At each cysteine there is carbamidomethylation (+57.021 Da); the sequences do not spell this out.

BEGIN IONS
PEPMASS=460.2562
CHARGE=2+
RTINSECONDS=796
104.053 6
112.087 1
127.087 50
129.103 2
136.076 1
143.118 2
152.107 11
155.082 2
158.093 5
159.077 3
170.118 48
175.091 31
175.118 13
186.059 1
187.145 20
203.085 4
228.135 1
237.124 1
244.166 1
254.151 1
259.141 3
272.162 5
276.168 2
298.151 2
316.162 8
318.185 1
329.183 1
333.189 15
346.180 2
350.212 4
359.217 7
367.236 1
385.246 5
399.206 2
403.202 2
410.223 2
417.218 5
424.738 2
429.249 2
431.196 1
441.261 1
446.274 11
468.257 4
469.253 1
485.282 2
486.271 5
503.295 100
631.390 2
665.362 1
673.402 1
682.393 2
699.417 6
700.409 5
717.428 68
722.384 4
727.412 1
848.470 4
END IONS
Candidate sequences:
* AMK[hydroxyisobutyryl]GLGTR [90%]
Mods: hydroxyisobutyrylation on K3 | Chemical formula: C38H70N12O12S | Theoretical neutral mass: 918.4957 Da | Mass error: +2.3 ppm | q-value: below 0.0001 | Measured neutral mass: 918.498 Da | Order not fixed by the main ion series: none
Annotation: 503.295 y5; 717.428 y6; 175.091 a2; 333.189 y3; 175.118 y1; 446.274 y4; 316.162 y3-NH3; 359.217 y6²⁺; 699.417 y6-H2O; 104.053 immonium M; 417.218 b3; 272.162 int K[hydroxyisobutyryl]G; 486.271 y5-NH3; 158.093 y1-NH3; 385.246 int K[hydroxyisobutyryl]GL; 203.085 b2; 848.470 y7; 350.212 y6-H2O²⁺; 259.141 y2-NH3; 159.077 int GT; 424.738 y7²⁺; 346.180 int MK[hydroxyisobutyryl]; 399.206 b3-H2O; 276.168 y2; 429.249 y4-NH3; 485.282 y5-H2O; 403.202 int MK[hydroxyisobutyryl]G; 318.185 int MK[hydroxyisobutyryl]-CO; 228.135 int GLG; 329.183 int GLGT; 244.166 int K[hydroxyisobutyryl]G-CO; 112.087 immonium R-NH3

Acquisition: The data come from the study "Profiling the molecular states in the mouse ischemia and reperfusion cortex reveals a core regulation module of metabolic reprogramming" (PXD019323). The biological material was derived from Mus musculus. Peptides were produced with trypsin as the protease. Precursors were fragmented using HCD; instrument: Q Exactive Plus.